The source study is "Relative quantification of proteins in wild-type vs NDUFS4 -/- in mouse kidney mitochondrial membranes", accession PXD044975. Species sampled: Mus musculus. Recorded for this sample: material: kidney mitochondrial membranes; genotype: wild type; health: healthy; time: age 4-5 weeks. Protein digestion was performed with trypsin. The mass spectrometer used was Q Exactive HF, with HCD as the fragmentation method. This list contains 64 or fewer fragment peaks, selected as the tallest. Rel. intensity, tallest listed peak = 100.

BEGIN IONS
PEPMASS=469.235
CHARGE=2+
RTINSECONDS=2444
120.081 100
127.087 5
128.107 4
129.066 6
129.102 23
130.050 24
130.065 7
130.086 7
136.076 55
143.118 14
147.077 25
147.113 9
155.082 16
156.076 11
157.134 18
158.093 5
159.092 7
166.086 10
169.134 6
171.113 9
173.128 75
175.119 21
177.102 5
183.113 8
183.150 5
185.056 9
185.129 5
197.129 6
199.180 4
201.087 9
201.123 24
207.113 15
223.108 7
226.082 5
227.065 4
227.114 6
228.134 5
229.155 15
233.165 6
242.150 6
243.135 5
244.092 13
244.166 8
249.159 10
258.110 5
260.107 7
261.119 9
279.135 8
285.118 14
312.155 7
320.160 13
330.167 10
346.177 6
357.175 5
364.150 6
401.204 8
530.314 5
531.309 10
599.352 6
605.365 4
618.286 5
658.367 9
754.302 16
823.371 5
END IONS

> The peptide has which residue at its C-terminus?
Glutamine [Q].

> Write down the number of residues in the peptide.
Its length is 8 residues.

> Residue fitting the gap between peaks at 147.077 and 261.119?
The gap comes to 114.042. The residue that fits is asparagine (N), residue mass 114.043.

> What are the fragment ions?
- 147.077: y_1 +Q
- 261.119: y_2 +N
- 201.123: b_2 +SL
- 330.167: b_3 +E
- 401.204: b_4 +A
- 129.066: y_1-H2O
- 130.050: y_1-NH3
- 244.092: y_2-NH3
- 357.175: y_3-NH3
- 183.113: b_2-H2O
- 312.155: b_3-H2O
- 173.128: a_2
- 364.150: int. EAY
- 136.076: imm(Y)

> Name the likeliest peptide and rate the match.
SLEAYLNQ
Estimated probability: 98%
Competing matches: none

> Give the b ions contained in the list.
b2, b3 and b4.